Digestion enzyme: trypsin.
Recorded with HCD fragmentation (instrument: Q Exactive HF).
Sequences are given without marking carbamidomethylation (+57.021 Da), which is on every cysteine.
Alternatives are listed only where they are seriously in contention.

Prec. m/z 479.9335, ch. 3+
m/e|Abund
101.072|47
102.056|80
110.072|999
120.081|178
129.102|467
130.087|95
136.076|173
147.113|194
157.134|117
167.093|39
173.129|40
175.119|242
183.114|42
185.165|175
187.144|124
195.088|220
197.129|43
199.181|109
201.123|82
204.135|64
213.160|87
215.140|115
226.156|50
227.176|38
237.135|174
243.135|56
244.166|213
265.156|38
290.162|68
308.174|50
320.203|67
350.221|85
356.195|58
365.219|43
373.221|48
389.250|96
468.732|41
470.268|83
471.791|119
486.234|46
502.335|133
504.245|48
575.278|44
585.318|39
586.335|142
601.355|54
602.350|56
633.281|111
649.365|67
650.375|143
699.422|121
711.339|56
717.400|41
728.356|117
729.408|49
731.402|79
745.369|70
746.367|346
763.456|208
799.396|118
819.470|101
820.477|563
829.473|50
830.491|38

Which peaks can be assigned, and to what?
Imm-E at 102.056, Imm-H at 110.072, y1 at 175.119, y5^2 at 320.203, y3 at 389.250, b8^2 at 468.732, b4 at 486.234, y4 at 502.335, b6-17 at 711.339, b6 at 728.356, b7 at 799.396

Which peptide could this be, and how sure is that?
AREEIEAHITLR (prob. 99%)

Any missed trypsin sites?
1 found, after R2.

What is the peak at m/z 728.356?
It is b6 at m/z 728.356: the first 6 residues (AREEIE), charge 1+.

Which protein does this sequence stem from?
RNA-binding protein MEX3D (MEX3D, Q86XN8), residues 330 to 341.

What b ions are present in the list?
b4, b6, b7 and b8.